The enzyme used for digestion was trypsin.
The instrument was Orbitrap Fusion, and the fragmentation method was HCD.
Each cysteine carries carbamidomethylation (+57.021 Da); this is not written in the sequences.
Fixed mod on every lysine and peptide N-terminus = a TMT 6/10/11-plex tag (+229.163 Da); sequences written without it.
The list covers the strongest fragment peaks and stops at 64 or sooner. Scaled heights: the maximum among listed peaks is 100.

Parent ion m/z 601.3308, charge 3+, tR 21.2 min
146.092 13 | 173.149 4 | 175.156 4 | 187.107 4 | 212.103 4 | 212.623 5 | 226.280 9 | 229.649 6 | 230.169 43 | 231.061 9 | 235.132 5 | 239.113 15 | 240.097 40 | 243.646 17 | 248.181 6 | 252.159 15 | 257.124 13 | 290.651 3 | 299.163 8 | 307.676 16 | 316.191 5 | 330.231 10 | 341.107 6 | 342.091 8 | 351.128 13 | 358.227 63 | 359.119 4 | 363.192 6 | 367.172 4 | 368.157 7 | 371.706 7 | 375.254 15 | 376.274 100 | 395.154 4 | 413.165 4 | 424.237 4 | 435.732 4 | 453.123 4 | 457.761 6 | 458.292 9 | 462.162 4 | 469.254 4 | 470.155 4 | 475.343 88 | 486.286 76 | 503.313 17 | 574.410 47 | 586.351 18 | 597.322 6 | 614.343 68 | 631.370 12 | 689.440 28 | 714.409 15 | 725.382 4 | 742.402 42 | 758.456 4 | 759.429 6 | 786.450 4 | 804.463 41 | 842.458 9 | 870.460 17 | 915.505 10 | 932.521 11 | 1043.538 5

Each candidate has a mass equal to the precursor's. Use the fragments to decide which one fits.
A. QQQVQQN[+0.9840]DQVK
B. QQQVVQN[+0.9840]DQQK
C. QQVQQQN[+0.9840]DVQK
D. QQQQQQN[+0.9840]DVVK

D fits best. Matches (b and y ions) = 5 for A, 4 for B, 3 for C and 11 for D.

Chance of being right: 99%
Interpreted peaks: 230.169 = cleaved tag; 231.061 = N[+0.9840]D internal; 257.124 = QQ internal; 330.231 = a1; 358.227 = b1; 359.119 = QN[+0.9840]D internal; 376.274 = y1; 457.761 = y6-18(2+); 458.292 = a2; 469.254 = b2-17; 475.343 = y2; 486.286 = b2; 574.410 = y3; 586.351 = a3; 597.322 = b3-17; 614.343 = b3; 689.440 = y4; 714.409 = a4; 725.382 = b4-17; 742.402 = b4; 786.450 = y5-18; 804.463 = y5; 870.460 = b5; 932.521 = y6